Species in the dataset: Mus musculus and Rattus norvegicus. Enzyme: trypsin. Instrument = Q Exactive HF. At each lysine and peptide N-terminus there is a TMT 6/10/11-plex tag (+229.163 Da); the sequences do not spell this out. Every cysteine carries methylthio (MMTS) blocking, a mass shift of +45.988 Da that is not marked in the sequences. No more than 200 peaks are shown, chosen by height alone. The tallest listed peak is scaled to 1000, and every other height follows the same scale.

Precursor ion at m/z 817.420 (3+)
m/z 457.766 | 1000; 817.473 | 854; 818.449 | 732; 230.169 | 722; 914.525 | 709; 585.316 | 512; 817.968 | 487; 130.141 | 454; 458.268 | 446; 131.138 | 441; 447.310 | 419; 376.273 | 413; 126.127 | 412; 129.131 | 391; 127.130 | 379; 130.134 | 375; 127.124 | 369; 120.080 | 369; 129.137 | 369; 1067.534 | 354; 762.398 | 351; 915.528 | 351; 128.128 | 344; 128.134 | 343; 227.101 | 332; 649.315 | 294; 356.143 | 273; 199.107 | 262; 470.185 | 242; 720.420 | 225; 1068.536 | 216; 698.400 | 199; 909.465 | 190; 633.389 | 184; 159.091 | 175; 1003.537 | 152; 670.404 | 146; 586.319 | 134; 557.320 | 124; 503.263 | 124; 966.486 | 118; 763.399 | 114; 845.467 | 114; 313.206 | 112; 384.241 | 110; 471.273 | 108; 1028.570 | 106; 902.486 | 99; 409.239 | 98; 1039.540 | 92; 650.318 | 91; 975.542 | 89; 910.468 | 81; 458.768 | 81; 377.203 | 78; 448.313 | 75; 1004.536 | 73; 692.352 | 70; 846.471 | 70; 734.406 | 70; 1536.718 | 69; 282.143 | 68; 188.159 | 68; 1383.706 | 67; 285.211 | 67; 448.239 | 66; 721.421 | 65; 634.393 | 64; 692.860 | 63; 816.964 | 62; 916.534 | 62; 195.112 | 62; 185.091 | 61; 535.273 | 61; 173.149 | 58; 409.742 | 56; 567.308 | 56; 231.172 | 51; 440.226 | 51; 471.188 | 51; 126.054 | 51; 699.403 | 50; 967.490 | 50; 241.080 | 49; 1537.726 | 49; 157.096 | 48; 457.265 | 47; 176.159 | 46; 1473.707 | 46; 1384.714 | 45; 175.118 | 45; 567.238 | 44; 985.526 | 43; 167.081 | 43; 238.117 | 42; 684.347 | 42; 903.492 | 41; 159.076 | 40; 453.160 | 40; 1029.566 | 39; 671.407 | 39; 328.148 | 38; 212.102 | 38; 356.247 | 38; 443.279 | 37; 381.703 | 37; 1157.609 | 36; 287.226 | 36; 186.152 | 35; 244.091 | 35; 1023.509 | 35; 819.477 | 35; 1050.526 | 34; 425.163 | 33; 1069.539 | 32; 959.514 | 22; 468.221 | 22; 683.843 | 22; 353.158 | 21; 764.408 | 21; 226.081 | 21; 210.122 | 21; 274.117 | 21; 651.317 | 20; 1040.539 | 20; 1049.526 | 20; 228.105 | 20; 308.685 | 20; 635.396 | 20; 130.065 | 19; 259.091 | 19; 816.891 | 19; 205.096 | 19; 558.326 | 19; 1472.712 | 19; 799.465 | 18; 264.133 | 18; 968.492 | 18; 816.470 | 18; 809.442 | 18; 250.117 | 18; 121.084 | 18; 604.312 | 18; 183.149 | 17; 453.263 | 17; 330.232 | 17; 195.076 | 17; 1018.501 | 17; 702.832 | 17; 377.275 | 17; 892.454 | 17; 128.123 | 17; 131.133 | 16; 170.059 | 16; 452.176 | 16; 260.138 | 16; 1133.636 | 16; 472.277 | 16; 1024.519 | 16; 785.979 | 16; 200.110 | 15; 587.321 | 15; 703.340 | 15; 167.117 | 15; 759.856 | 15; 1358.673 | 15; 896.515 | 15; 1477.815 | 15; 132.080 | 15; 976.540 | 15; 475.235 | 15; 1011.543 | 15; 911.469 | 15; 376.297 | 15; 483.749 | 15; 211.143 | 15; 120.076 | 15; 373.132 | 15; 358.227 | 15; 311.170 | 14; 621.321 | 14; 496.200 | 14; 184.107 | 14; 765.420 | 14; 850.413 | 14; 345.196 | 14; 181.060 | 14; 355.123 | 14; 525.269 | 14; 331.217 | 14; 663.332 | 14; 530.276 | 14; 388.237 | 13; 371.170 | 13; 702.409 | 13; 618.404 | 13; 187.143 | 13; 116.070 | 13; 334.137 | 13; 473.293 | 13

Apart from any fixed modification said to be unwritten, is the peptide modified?
Yes, it is modified: oxidation on M1.

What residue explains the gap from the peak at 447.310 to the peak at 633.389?
Between the peaks lies a gap of 186.079, matching tryptophan (W), for which the residue mass is 186.079.

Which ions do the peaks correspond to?
376.273 y1
447.310 y2
633.389 y3
720.420 y4
409.239 y5++
914.525 y6
457.766 y6++
1028.570 y7
1157.609 y8
1383.706 y10
692.352 y10++
377.203 b1
448.239 b2
535.273 b3
649.315 b4
762.398 b5
909.465 b6
966.486 b7
1067.534 b8
1536.718 b12
308.685 y3-NH3++
702.409 y4-H2O
799.465 y5-H2O
896.515 y6-H2O
1011.543 y7-NH3
683.843 y10-NH3++
384.241 b2-CH4SO
471.273 b3-CH4SO
585.316 b4-CH4SO
698.400 b5-CH4SO
845.467 b6-CH4SO
902.486 b7-CH4SO
1003.537 b8-CH4SO
1049.526 b8-H2O
1358.673 b11-CH4SO
1472.712 b12-CH4SO
621.321 a4
734.406 a5
1039.540 a8
157.096 internal PS-CO
159.076 internal AS
167.081 internal PS-H2O
167.117 internal PP-CO
184.107 internal NP-CO
185.091 internal PS
195.112 internal PP
199.107 internal TP
205.096 internal FG
212.102 internal NP
226.081 internal EN-H2O
227.101 internal PE
241.080 internal EE-H2O
244.091 internal EN
259.091 internal EE
264.133 internal PPS-H2O
274.117 internal SW
282.143 internal PPS
328.148 internal TPE
353.158 internal PSW-H2O
355.123 internal EEN-H2O
356.143 internal PEE
371.170 internal PSW
373.132 internal EEN
468.221 internal PPSW
470.185 internal PEEN
567.238 internal PEENP
120.080 imm F
159.091 imm W
230.169 intact tag
126.127 reporter
127.124 reporter
127.130 reporter
128.123 reporter
128.128 reporter
128.134 reporter
129.131 reporter
129.137 reporter
130.134 reporter
130.141 reporter
131.133 reporter
131.138 reporter
121.084 imm F 13C
200.110 internal TP 13C
228.105 internal PE 13C
231.172 intact tag 13C
377.275 y1 13C
409.742 y5++ 13C
448.313 y2 13C
458.268 y6++ 13C
458.768 y6++ 13C2
471.188 internal PEEN 13C
472.277 b3-CH4SO 13C
586.319 b4-CH4SO 13C
587.321 b4-CH4SO 13C2
634.393 y3 13C
635.396 y3 13C2
650.318 b4 13C
651.317 b4 13C2
692.860 y10++ 13C
699.403 b5-CH4SO 13C
721.421 y4 13C
763.399 b5 13C
764.408 b5 13C2
846.471 b6-CH4SO 13C
903.492 b7-CH4SO 13C
910.468 b6 13C
911.469 b6 13C2
915.528 y6 13C
916.534 y6 13C2
967.490 b7 13C
968.492 b7 13C2
1004.536 b8-CH4SO 13C
1029.566 y7 13C
1040.539 a8 13C
1068.536 b8 13C
1069.539 b8 13C2
1384.714 y10 13C
1537.726 b12 13C

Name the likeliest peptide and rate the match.
#1 M[Oxidation]ASNIFGTPEENPPSWAK (90%)